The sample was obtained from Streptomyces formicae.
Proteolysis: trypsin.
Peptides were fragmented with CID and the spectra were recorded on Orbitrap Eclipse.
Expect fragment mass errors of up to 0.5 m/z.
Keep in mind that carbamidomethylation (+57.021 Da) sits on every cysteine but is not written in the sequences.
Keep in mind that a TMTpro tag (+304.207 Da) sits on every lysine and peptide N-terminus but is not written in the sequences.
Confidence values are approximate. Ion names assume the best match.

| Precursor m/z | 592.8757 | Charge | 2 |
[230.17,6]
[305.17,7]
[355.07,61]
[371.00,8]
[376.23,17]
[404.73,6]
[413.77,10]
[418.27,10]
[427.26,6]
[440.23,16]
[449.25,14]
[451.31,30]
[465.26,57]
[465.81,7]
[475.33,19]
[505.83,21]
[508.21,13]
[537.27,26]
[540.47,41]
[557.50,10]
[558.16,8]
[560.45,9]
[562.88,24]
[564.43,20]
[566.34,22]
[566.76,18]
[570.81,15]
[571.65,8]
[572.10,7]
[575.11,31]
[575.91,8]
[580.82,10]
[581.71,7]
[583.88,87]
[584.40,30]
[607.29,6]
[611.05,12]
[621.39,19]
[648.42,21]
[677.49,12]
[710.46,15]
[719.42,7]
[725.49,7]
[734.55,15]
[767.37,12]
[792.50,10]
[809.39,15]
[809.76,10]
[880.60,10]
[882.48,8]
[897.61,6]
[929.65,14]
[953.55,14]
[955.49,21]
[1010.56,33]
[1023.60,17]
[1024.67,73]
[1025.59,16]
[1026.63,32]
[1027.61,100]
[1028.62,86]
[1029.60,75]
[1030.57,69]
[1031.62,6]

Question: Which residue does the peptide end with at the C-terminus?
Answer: R = arginine.

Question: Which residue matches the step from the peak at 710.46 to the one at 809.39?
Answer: For a gap of 98.93, the match is valine (V), with residue mass 99.07.

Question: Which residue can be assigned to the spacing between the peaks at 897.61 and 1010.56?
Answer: Between the peaks lies a gap of 112.95, matching leucine or isoleucine (L/I), for which the residue mass is 113.08.

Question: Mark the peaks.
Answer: y6 at 710.46, y7 +V at 809.39, b1 +A at 376.23, b2 +V at 475.33, b4 +LH at 725.49, b6 +TA at 897.61, b7 +L at 1010.56, y7-NH3 at 792.50, a3 at 560.45, p-H2O^2+ at 583.88

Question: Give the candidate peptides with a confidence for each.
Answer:
1. AVLHTALR | confident

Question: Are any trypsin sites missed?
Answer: Missed sites: 0.

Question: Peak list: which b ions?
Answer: b1, b2, b4, b6 and b7.